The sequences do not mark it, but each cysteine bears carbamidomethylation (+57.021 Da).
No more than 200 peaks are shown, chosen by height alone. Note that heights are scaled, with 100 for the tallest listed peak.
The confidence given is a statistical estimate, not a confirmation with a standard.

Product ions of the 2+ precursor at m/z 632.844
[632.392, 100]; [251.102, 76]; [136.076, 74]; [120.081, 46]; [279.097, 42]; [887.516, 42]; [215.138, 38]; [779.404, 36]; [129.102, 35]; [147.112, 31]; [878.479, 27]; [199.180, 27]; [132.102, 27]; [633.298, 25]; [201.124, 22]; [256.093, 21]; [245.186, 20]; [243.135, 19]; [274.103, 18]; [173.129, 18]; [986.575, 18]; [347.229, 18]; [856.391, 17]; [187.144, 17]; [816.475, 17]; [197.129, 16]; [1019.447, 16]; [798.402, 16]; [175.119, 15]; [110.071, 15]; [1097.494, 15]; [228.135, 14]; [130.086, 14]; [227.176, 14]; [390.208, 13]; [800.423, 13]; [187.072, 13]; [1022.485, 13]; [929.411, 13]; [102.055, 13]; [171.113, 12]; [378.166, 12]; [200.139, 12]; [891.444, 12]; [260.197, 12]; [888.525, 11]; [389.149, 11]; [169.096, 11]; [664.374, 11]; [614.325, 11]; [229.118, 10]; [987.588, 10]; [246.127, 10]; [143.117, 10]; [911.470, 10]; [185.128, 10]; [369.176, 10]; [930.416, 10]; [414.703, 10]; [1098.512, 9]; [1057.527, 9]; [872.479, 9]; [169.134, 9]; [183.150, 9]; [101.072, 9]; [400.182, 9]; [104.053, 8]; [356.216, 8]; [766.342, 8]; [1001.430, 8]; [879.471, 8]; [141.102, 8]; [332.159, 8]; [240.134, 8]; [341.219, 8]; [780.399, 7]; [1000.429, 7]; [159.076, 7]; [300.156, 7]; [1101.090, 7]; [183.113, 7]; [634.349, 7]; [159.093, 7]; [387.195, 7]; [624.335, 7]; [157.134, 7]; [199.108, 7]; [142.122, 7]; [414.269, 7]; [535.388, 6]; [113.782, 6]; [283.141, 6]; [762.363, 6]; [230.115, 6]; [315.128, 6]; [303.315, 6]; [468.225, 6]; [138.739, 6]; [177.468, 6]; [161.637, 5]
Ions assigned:
147.112  y1 +K
260.197  y2 +I
347.229  y3 +S
816.475  y7
887.516  y8 +A
986.575  y9 +V
279.097  b2 +DY
378.166  b3 +V
129.102  y1-H2O
130.086  y1-NH3
251.102  a2
624.335  precursor-NH3^2
315.128  internal-ANE
356.216  internal-ELI
102.055  imm E
136.076  imm Y
888.525  y8 13C
Candidate: DYVANELISIK, probability 0.99
Chemical formula: C57H93N13O19; Calculated mass: 1263.6711 Da; Matched intensity: 28%; Bond coverage: 6 of 10; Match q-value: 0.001; Order not fixed by the main ion series: D1-Y2, N5-I8

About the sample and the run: Proteins were proteolysed with trypsin. Fragmentation mode: HCD.